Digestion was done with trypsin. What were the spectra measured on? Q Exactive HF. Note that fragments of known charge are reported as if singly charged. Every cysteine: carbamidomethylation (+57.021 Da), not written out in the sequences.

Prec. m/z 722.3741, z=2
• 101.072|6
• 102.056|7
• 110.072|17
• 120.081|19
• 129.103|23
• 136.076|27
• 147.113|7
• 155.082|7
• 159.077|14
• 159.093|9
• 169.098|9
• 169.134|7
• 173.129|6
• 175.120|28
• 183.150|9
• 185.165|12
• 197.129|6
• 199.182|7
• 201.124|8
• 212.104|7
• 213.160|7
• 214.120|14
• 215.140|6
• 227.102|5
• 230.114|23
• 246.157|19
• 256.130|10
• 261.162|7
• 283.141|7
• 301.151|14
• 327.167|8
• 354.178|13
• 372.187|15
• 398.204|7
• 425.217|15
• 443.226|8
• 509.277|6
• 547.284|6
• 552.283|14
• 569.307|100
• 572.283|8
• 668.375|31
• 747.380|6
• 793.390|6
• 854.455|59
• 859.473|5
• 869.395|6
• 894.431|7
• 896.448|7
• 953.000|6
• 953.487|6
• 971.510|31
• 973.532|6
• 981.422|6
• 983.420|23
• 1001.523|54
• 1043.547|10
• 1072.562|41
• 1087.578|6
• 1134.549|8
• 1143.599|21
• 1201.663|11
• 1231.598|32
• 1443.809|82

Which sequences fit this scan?
#1 TGAAAAFWVPPEAR (0.99)

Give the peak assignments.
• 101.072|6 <?>
• 102.056|7 <imm E>
• 110.072|17 <?>
• 120.081|19 <imm F>
• 129.103|23 <?>
• 136.076|27 <?>
• 147.113|7 <?>
• 155.082|7 <?>
• 159.077|14 <b2>
• 159.093|9 <imm W>
• 169.098|9 <?>
• 169.134|7 <VP-CO internal>
• 173.129|6 <?>
• 175.120|28 <y1>
• 183.150|9 <?>
• 185.165|12 <?>
• 197.129|6 <VP internal>
• 199.182|7 <?>
• 201.124|8 <?>
• 212.104|7 <b3-H2O>
• 213.160|7 <?>
• 214.120|14 <AAA internal>
• 215.140|6 <?>
• 227.102|5 <PE internal>
• 230.114|23 <b3>
• 246.157|19 <y2>
• 256.130|10 <?>
• 261.162|7 <?>
• 283.141|7 <b4-H2O>
• 301.151|14 <b4>
• 327.167|8 <?>
• 354.178|13 <b5-H2O>
• 372.187|15 <b5>
• 398.204|7 <?>
• 425.217|15 <b6-H2O>
• 443.226|8 <b6>
• 509.277|6 <?>
• 547.284|6 <?>
• 552.283|14 <y5-NH3>
• 569.307|100 <y5>
• 572.283|8 <b7-H2O>
• 668.375|31 <y6>
• 747.380|6 <?>
• 793.390|6 <?>
• 854.455|59 <y7>
• 859.473|5 <?>
• 869.395|6 <?>
• 894.431|7 <?>
• 896.448|7 <?>
• 953.000|6 <?>
• 953.487|6 <?>
• 971.510|31 <?>
• 973.532|6 <?>
• 981.422|6 <?>
• 983.420|23 <?>
• 1001.523|54 <y8>
• 1043.547|10 <?>
• 1072.562|41 <y9>
• 1087.578|6 <?>
• 1134.549|8 <?>
• 1143.599|21 <y10>
• 1201.663|11 <?>
• 1231.598|32 <?>
• 1443.809|82 <?>

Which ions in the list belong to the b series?
b2, b3, b4, b5 and b6.